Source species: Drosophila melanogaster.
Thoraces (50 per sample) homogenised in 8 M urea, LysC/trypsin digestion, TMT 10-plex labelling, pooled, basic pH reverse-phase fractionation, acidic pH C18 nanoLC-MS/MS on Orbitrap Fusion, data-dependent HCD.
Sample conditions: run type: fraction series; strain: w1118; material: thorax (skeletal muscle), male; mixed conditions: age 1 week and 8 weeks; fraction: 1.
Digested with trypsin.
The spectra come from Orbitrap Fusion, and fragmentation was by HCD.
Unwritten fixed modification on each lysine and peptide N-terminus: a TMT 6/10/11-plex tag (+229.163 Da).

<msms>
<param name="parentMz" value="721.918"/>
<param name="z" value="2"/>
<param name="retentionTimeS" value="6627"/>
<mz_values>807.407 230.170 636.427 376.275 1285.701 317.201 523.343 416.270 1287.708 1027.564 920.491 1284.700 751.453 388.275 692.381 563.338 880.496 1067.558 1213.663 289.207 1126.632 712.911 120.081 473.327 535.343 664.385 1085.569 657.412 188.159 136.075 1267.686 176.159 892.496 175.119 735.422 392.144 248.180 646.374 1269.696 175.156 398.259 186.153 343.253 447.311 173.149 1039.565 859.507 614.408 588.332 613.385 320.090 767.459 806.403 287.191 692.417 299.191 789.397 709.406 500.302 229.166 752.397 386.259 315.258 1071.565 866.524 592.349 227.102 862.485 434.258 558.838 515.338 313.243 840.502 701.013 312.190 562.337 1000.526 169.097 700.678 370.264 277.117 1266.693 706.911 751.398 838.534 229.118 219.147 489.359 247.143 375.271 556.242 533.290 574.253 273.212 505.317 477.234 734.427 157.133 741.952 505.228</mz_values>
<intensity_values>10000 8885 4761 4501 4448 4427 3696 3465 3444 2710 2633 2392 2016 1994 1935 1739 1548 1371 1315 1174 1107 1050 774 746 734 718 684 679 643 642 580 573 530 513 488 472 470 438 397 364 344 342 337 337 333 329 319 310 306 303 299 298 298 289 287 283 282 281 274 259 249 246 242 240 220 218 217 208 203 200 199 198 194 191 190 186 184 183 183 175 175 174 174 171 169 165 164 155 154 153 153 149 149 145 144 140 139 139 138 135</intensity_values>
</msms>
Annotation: b5 = 807.407, tag ion = 230.170, y3 = 636.427, y1 = 376.275, b1 = 317.201, y2 = 523.343, b2 = 416.270, y6 = 1027.564, b6 = 920.491, y4 = 751.453, a2 = 388.275, b4 = 692.381, b3 = 563.338, y5 = 880.496, b7 = 1067.558, a1 = 289.207, y7 = 1126.632, prec-H2O²⁺ = 712.911, immonium F = 120.081, a3 = 535.343, a4 = 664.385, a6 = 892.496, int. FED = 392.144, b2-H2O = 398.259, a7 = 1039.565, b5-H2O = 789.397, y5-H2O = 862.485, int. FE = 277.117, int. DI = 229.118, int. VF-CO = 219.147, int. VF = 247.143, y4-NH3 = 734.427, int. FEDI = 505.228
Best match: SVFEDIFK (confidence 0.99)
Calculated mass: 1441.8223 Da
Intensity explained: 68%
Cleavages seen: 7 of 7
Species: Drosophila melanogaster
Measured neutral mass: 1441.821 Da